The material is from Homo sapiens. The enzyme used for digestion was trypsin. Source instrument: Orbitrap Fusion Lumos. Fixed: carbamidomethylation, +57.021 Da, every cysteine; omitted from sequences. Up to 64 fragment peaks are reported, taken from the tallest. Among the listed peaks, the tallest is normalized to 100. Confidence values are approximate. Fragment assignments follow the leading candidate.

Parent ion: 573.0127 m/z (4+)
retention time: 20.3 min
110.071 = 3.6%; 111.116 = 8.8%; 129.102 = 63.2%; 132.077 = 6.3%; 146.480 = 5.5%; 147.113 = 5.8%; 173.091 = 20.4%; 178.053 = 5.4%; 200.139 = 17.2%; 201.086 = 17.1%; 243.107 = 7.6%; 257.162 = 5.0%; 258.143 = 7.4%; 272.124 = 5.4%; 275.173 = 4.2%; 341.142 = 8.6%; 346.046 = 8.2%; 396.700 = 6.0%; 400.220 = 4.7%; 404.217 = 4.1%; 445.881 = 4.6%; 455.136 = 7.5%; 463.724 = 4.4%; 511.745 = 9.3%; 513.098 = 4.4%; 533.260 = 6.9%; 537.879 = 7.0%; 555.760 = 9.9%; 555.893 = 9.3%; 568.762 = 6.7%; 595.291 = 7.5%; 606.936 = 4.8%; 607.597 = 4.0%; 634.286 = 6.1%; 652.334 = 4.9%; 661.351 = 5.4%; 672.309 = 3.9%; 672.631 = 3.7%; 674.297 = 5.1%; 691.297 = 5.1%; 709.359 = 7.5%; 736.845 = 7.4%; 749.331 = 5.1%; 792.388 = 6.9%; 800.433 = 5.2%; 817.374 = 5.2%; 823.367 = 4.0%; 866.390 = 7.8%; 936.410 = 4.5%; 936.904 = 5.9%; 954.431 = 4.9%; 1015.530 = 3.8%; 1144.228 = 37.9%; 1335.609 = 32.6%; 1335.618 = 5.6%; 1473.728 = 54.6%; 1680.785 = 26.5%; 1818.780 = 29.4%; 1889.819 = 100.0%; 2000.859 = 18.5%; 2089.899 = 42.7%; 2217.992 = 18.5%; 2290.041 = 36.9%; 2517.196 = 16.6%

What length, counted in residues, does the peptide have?
Residue count: 21.

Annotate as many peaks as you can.
y1 (147.113), y2 (275.173), y3 (404.217), y4 (533.260), y5 (661.351), y6 (792.388), y6^2 (396.700), y8^2 (511.745), y11 (1335.609), y11^3 (445.881), y12^2 (736.845), y15^2 (866.390), y16 (1818.780), y16^3 (606.936), y17 (1889.819), y19 (2089.899), y20 (2217.992), b2 (200.139), b4 (400.220), b9 (817.374), b10 (954.431), b13^2 (634.286), b15^2 (749.331), y1-H2O (129.102), y2-H2O (257.162), y2-NH3 (258.143), y17-NH3^2 (936.904), y18-H2O (2000.859), b10-H2O (936.410), prec-NH3^4 (568.762), int AE-CO (173.091), int AE (201.086), int AEA (272.124), Imm-H (110.071)

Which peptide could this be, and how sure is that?
  AKAEASSGDHPTDTEMKEEQK, probability 99%

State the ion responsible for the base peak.
Ion: y17. m/z: 1889.819. Corresponds to the last 17 residues (ASSGDHPTDTEMKEEQK), charge 1+.

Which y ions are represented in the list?
y1, y2, y3, y4, y5, y6, y8, y11, y12, y15, y16, y17, y19 and y20.

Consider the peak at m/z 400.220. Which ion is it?
m/z 400.220 is due to b4, that is, the first 4 residues (AKAE), charge 1+.